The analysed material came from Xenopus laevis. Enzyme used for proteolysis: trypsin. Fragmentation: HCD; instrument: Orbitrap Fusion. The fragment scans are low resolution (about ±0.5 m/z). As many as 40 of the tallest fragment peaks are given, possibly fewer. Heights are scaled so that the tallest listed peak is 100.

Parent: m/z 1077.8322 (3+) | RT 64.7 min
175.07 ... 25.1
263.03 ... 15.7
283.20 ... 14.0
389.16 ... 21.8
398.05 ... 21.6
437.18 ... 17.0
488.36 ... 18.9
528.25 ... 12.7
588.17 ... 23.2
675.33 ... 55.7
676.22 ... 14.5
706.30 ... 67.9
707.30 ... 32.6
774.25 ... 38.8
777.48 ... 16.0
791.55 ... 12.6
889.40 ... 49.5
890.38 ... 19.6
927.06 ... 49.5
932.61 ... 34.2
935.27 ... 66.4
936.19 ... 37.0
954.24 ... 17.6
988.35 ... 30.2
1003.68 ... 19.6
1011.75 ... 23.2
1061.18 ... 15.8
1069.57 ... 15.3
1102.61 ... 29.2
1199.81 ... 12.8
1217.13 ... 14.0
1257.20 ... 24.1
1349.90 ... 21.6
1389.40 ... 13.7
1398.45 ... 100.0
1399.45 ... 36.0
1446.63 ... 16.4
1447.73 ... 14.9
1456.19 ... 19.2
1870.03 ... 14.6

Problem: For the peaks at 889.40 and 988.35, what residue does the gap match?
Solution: The residue mass of valine (V) is 99.07, which matches the gap of 98.95.

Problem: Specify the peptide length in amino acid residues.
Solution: 30 amino acid residues.

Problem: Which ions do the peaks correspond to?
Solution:
- y5+, 588.17
- y6+, 675.33
- y7+, 774.25
- y8+, 889.40
- y9+, 988.35
- y10+, 1102.61
- y14+, 1446.63
- y19++, 1003.68
- y22++, 1199.81
- y23++, 1257.20
- y25++, 1349.90
- y26++, 1398.45
- y26+++, 932.61
- b4+, 437.18
- y1+ or b2+, 175.07
- b9+ or y18++, 935.27
- y13+ or y26-H2O++, 1389.40
- y6+ isotope, 676.22
- y8+ isotope, 890.38
- y14+ isotope, 1447.73

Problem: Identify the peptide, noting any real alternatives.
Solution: SSFDPGQDTYQHPPIDGSSLNVDVSPTSQR [secure]

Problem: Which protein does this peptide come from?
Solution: Aconitate hydratase, mitochondrial (aco2.S, Q6DKB9), residues 537 to 566.

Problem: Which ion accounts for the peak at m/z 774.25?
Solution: At m/z 774.25 the ion is y7+, which denotes the last 7 residues (VSPTSQR), charge 1+.

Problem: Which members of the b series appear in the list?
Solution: b4.